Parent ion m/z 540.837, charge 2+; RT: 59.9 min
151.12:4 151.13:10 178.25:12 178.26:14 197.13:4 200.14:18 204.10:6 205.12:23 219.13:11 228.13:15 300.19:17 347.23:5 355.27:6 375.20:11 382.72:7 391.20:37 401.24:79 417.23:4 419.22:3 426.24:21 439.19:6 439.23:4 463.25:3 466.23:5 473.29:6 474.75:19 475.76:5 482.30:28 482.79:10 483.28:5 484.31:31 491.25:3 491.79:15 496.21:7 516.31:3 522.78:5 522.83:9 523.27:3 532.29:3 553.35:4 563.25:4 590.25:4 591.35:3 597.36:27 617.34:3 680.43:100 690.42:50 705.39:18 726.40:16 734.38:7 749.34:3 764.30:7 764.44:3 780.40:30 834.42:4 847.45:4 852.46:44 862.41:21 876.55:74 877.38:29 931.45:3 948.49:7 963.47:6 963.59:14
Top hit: KLLEPVPVSV
Posterior probability: 99%
Matched intensity: 42%
Bonds covered: 5 of 9
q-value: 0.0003
Protein: Archaemetzincin-2 (AMZ2, Q86W34)
Order not fixed by the main ion series: K1-L3, P5-V6, P7-V8
Annotated peaks: 197.13 is PV internal | 205.12 is y2+ | 355.27 is b3+ | 401.24 is y4+ | 473.29 is b9-H2O++ | 482.30 is b9++ | 484.31 is b4+ | 597.36 is y6+ | 680.43 is b6+ | 726.40 is y7+ | 876.55 is b8+ | 963.59 is b9+
Another precursor seems to contribute: NLFNKYPAL (2+), giving 228.13 is b2+ | 300.19 is y3+ | 375.20 is b3+ | 463.25 is y4+ | 591.35 is y5+ | 617.34 is b5+ | 705.39 is y6+ | 780.40 is b6+ | 852.46 is y7+ | 948.49 is b8+

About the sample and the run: Species of origin: Homo sapiens. Recorded for this sample: strain: JY cell line. The peptides were analyzed without enzymatic digestion. The spectra were recorded with CID fragmentation.